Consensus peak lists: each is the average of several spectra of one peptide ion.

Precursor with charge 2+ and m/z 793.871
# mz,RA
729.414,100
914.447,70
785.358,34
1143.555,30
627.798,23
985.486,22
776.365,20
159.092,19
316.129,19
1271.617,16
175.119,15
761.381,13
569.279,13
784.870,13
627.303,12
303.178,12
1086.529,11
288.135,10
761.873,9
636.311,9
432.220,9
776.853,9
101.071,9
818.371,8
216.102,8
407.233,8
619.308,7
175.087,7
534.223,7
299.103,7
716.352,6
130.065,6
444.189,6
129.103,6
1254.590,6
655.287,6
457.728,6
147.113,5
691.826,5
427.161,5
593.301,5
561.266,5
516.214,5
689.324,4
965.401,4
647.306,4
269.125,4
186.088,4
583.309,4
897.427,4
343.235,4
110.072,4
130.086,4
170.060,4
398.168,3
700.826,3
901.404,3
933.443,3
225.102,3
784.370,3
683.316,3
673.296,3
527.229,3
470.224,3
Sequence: WEQGTAPTFHEQR, probability 99%
Mods: none
Monoisotopic mass: 1585.7274 Da
Backbone bonds with an ion: 11 of 12
Order taken from the database: P7-T8
Fragment matches: 101.071: Q immonium, 110.072: H immonium, 159.092: W immonium, 175.119: y1, 186.088: int QG, 288.135: a2, 303.178: y2, 316.129: b2, 427.161: b3-NH3, 432.220: y3, 444.189: b3, 457.728: y7^2, 569.279: y4, 627.303: y11-H2O^2, 627.798: y11-NH3^2, 636.311: y11^2, 655.287: b6-H2O, 673.296: b6, 691.826: y12-H2O^2, 700.826: y12^2, 716.352: y5, 784.870: parent-H2O^2, 785.358: parent-NH3^2, 897.427: y7-NH3, 914.447: y7, 985.486: y8, 1086.529: y9, 1143.555: y10, 1254.590: y11-NH3, 1271.617: y11

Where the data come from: The biological material was derived from Escherichia coli. The peptide ions were fragmented by HCD.